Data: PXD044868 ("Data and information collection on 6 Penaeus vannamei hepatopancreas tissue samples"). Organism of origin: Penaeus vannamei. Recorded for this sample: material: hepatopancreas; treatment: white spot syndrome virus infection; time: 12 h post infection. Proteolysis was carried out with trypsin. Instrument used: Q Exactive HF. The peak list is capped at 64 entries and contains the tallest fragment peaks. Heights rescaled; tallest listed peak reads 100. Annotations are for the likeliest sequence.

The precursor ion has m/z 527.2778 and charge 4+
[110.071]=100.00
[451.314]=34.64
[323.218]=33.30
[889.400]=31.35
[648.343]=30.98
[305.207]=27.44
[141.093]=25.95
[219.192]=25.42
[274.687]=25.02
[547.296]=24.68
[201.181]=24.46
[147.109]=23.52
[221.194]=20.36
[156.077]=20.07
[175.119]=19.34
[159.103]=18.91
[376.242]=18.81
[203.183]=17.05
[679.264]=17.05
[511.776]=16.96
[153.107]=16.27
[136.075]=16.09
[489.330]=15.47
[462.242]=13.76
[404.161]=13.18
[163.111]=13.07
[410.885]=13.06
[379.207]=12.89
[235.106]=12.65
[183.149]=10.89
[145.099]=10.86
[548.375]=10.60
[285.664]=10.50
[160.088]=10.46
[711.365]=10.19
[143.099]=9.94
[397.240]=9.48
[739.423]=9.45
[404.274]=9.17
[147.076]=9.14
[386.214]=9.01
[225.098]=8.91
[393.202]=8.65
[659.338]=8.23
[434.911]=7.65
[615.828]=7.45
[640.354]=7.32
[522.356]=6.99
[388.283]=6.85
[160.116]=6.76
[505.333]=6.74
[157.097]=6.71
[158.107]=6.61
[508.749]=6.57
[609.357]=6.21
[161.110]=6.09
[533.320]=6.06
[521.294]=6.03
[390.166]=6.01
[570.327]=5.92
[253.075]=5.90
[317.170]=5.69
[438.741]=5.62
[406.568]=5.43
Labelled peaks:
mz,ion
110.071,immonium H
175.119,y(1)
393.202,b(4)(2+)
404.274,b(1)
406.568,b(5)(3+)
505.333,a(2)
533.320,b(2)
609.357,b(5)(2+)
648.343,b(3)
679.264,y(5)
889.400,y(7)
Candidates, best first:
#1 [iTRAQ8plex]-VEDHK[iTRAQ8plex]PIC[Carbamidomethyl]SC[Carbamidomethyl]PR (98%)
Formula: C75[13C]14H148N26[15N]2O26S2 | Calculated monoisotopic mass: 2105.0971 Da | Bonds covered: 7 of 11 | Taxon: Penaeus vannamei | Residues whose order the peaks leave open: P6-I7, C8-P11